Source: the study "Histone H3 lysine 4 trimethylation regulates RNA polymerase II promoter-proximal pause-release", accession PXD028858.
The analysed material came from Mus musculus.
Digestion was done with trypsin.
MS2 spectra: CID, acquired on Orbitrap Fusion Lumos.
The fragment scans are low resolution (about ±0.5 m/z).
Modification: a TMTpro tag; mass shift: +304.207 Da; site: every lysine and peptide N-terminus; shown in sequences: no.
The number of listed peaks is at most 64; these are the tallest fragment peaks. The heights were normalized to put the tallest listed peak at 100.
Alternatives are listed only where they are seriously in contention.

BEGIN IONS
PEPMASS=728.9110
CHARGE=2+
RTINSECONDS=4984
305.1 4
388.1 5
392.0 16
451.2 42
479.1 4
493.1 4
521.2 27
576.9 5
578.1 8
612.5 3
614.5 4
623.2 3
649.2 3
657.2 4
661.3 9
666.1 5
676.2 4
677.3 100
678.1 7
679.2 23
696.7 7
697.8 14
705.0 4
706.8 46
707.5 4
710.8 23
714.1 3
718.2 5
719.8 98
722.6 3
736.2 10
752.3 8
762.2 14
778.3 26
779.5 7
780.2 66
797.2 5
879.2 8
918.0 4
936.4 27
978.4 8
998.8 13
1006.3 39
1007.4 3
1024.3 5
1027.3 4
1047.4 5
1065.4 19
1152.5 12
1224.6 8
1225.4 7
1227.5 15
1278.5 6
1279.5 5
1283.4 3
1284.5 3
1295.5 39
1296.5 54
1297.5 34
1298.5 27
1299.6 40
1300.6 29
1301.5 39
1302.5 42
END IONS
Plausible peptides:
  SEGTTPEK [very high, 99%]
Formula: C50[13C]14H107N11[15N]4O22
Calculated monoisotopic mass: 1455.8066 Da
Explained intensity: 50%
Bonds covered: 6 of 7
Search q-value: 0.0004
From protein: Myb-binding protein 1A (Mybbp1a, Q7TPV4)
Protein positions: 1187-1194
Taxon: Mus musculus
Neutral mass: 1455.807 Da
Fragment ions: [(451.2, "y1"), (677.3, "y3"), (778.3, "y4"), (879.2, "y5"), (936.4, "y6"), (1065.4, "y7"), (392.0, "b1"), (521.2, "b2"), (578.1, "b3"), (679.2, "b4"), (780.2, "b5"), (1006.3, "b7"), (1047.4, "y7-H2O"), (661.3, "b4-H2O"), (762.2, "b5-H2O"), (493.1, "a2"), (752.3, "a5"), (978.4, "a7"), (719.8, "parent-H2O 2+"), (678.1, "y3 isotope"), (1007.4, "b7 isotope")]